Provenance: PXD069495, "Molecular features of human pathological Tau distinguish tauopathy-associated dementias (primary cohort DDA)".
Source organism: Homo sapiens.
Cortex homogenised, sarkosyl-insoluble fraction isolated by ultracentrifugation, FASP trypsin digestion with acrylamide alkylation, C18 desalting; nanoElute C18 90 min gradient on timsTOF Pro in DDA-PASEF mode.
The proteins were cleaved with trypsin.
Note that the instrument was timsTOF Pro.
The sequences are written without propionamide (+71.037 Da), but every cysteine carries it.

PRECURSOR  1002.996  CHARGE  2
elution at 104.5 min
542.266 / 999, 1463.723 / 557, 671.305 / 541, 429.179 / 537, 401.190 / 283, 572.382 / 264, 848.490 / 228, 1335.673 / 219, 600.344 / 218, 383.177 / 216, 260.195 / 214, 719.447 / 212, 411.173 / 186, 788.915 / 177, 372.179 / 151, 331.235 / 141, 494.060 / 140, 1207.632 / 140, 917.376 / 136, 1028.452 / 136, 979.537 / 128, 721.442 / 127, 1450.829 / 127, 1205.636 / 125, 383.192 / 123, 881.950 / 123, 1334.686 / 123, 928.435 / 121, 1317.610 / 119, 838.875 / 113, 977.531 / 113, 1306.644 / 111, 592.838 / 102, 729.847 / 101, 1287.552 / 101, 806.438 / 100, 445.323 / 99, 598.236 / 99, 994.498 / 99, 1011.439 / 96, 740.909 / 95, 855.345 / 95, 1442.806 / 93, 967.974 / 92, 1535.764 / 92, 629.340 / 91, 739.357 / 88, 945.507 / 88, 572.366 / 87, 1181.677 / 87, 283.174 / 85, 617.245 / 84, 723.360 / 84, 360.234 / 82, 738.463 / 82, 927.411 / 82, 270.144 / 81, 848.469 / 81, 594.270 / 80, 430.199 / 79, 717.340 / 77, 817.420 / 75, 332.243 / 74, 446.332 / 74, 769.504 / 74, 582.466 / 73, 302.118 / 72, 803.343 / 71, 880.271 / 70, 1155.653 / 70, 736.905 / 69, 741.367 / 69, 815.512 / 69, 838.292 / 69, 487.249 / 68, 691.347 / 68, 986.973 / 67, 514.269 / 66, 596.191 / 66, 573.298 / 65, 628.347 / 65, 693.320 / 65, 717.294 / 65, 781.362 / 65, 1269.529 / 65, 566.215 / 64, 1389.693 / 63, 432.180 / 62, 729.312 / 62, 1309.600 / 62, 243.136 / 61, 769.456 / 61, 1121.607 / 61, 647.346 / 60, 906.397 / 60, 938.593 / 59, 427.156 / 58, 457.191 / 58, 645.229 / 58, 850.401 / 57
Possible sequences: {"(pyro)-QMSVIEEDLEEFQLALK": "firm"}
Matched intensity: 44%; Protein match: N-terminal EF-hand calcium-binding protein 1 (NECAB1, Q8N987); Observed mass: 2003.977 Da; Order taken from the database: Q1-M2, S3-V4, D8-L9, Q13-L14, L16-K17
Ions assigned:
243.136,IE internal
260.195,y2
302.118,a3
331.235,y3
372.179,IEE internal
411.173,b4-18
429.179,b4
514.269,a5
542.266,b5
572.382,y5
671.305,b6
719.447,y6
723.360,y12-18^2+
788.915,y13^2+
848.490,y7
881.950,y15^2+
977.531,y8
994.498,precursor-17^2+
1011.439,b9-17
1028.452,b9
1205.636,y10
1269.529,b11-17
1334.686,y11
1463.723,y12